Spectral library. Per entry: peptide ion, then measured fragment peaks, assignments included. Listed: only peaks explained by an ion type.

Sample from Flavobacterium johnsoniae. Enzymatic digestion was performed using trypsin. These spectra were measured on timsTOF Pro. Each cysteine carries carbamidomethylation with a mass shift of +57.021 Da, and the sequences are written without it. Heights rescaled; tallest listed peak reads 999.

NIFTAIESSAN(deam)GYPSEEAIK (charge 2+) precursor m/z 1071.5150
228.1340,77 = b2
331.2340,95 = y3
375.2020,115 = b3
433.2420,70 = internal IFTA
458.2330,109 = b4-H2O
514.2180,66 = internal PSEEA
529.2780,75 = b5-H2O
547.2810,470 = b5
660.3730,443 = b6
668.3040,85 = y13-H2O²⁺
677.3230,61 = y13²⁺
773.3990,330 = y7
789.4290,248 = b7
876.4490,91 = b8
884.4180,69 = y17²⁺
936.4530,155 = y8
945.4630,203 = b9-H2O
957.9510,103 = y18²⁺
1016.5040,98 = b10-H2O
1062.5179,47 = precursor-H2O²⁺
1108.5200,339 = y10
1179.5740,71 = y11
1266.5830,51 = y12
1267.5861,71 = y12 13C
1336.5930,47 = y13-NH3
1353.6240,73 = y13
1369.6420,75 = b13
2142.0161,999 = precursor
Confidence in the match: very likely, 95%

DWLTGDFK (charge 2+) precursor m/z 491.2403
274.1160,260 = a2
276.1700,30 = y2-H2O
294.1810,252 = y2
302.1140,184 = b2
331.6800,34 = y6-H2O²⁺
466.2320,56 = y4
549.2640,48 = y5-H2O
567.2760,596 = y5
662.3480,81 = y6-H2O
680.3600,999 = y6
Confidence in the match: near certain, 98%

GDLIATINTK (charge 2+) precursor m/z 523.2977
248.1610,15 = y2
286.1420,99 = b3
362.2030,88 = y3
372.2240,23 = y7-NH3²⁺
399.2230,17 = b4
458.2610,18 = y4-NH3
475.2900,70 = y4
571.3110,10 = b6
576.3390,218 = y5
629.3640,93 = y6-H2O
647.3730,999 = y6
743.4170,74 = y7-NH3
760.4580,347 = y7
873.5340,36 = y8
Confidence in the match: near certain, 99%

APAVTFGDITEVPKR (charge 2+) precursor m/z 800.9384
311.2090,16 = a4
339.2040,30 = b4
400.2670,49 = y3
440.2540,28 = b5
499.3320,16 = y4
569.3040,38 = b6-H2O
623.3340,14 = y11-NH3²⁺
628.3780,10 = y5
765.4240,48 = y14²⁺
791.9260,50 = precursor-H2O²⁺
842.5070,21 = y7
1014.5630,49 = y9
1102.5350,11 = b11
1161.6270,41 = y10
1262.6930,42 = y11
1361.7531,21 = y12
1414.7729,11 = y13-H2O
1600.8680,999 = precursor
Confidence in the match: near certain, 99%